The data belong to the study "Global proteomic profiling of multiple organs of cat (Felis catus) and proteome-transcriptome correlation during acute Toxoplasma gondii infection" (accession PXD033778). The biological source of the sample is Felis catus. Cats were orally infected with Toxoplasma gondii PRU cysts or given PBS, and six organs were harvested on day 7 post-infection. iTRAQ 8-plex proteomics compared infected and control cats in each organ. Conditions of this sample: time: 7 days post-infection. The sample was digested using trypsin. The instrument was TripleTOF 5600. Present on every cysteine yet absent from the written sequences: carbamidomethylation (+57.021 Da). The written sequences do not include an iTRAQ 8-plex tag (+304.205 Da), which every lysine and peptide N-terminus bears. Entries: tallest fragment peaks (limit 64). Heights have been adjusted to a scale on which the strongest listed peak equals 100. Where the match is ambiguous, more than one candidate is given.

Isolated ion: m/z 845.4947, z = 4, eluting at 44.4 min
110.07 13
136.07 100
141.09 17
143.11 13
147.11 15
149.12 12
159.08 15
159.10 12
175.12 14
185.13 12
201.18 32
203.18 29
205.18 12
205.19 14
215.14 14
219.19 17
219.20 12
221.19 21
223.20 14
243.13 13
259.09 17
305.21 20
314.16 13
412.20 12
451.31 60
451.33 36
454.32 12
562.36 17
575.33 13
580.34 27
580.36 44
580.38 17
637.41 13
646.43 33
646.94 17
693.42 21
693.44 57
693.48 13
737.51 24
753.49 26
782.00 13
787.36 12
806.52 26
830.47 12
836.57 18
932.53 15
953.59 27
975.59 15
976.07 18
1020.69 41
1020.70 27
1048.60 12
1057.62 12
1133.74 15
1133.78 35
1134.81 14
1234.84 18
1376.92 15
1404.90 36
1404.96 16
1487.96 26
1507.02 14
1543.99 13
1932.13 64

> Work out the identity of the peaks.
{"451.31": "y1 +K", "580.36": "y2 +E", "693.44": "y3 +L", "806.52": "y4 +L", "953.59": "y5 +F", "737.51": "b1 +K", "836.57": "b2 +V", "454.32": "b3++ +A", "1020.70": "b4 +L", "1133.78": "b5 +I", "1234.84": "b6 +T", "646.43": "b7++ +G", "1404.96": "b8 +I", "753.49": "b9++ +T", "782.00": "b10++ +G", "975.59": "b14++", "562.36": "y2-H2O", "1487.96": "b9-H2O", "1932.13": "b14-H2O", "1048.60": "b15-NH3++", "185.13": "int(AL)", "215.14": "int(IT)", "136.07": "imm Y", "305.21": "intact tag"}

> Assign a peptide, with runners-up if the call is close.
#1 KVALITGITGQDGSYLAEFLLEK, probability 99%

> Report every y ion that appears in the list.
y1, y2, y3, y4 and y5.

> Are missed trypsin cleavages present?
1; cleavage was missed after K1.